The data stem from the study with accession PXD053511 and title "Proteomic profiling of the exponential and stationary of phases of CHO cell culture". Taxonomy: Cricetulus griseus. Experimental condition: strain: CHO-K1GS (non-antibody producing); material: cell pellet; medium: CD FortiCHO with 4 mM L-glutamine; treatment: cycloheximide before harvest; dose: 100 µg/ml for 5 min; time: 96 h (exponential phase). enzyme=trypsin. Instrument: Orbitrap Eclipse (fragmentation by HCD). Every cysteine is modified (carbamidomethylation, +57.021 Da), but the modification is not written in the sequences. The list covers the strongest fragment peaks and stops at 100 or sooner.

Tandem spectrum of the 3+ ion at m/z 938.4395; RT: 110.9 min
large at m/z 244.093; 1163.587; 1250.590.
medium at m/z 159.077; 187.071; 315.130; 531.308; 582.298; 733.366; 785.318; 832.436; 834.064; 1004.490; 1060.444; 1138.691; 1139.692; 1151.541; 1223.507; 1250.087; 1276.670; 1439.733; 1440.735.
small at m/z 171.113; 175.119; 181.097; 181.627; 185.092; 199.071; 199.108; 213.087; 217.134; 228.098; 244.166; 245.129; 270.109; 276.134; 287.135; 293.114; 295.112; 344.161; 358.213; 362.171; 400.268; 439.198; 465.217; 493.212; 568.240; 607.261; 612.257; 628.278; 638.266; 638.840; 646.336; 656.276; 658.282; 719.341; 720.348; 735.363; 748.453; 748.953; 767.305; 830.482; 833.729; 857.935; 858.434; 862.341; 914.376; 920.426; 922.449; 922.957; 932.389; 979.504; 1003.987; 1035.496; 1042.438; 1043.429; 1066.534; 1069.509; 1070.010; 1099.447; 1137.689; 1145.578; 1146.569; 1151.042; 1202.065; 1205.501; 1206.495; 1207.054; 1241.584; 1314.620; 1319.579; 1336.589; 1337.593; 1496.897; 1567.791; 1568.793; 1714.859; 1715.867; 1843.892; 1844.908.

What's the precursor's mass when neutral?
Taking the proton mass 1.00728 off the m/z and then multiplying by 3 gives 2812.297 Da.

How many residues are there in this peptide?
24 residues in total.

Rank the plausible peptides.
DAGAPTYMYEFQYLPSFVSDMRPK, probability 0.99

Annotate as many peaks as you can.
159.077 [a2] | 171.113 [internal PT-CO] | 181.097 [internal PT-H2O] | 185.092 [internal PS] | 187.071 [b2] | 199.108 [internal PT] | 244.093 [b3] | 244.166 [y2] | 276.134 [internal FQ] | 287.135 [a4] | 293.114 [internal YE] | 295.112 [internal YM] | 315.130 [b4] | 344.161 [internal PTY-H2O] | 362.171 [internal PTY] | 400.268 [y3] | 439.198 [internal FQY] | 493.212 [internal PTYM] | 531.308 [y4] | 568.240 [internal YEFQ] | 582.298 [y10++] | 638.840 [y11++] | 646.336 [y5] | 656.276 [internal PTYMY] | 658.282 [b7-H2O] | 733.366 [y6] | 785.318 [internal PTYMYE] | 832.436 [y7] | 857.935 [y14++] | 858.434 [y14++ iso1] | 922.449 [y15++] | 979.504 [y8] | 1003.987 [y16++] | 1004.490 [y16++ iso1] | 1066.534 [y9] | 1069.509 [y17++] | 1099.447 [b10] | 1145.578 [y10-H2O] | 1146.569 [y10-NH3] | 1151.042 [y18++] | 1163.587 [y10] | 1241.584 [y20-NH3++] | 1250.087 [y20++] | 1276.670 [y11] | 1439.733 [y12] | 1440.735 [y12 iso1] | 1567.791 [y13] | 1568.793 [y13 iso1] | 1714.859 [y14] | 1715.867 [y14 iso1] | 1843.892 [y15] | 1844.908 [y15 iso1]

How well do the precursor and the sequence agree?
A theoretical m/z of 938.4365 puts the error at +3.2 ppm.

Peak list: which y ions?
y2, y3, y4, y5, y6, y7, y8, y9, y10, y11, y12, y13, y14, y15, y16, y17, y18 and y20.

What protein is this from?
Liver carboxylesterase 1-like protein (H671_3g9583, A0A061IFE2), residues 437 to 460; number of other genes with the same peptide: 2.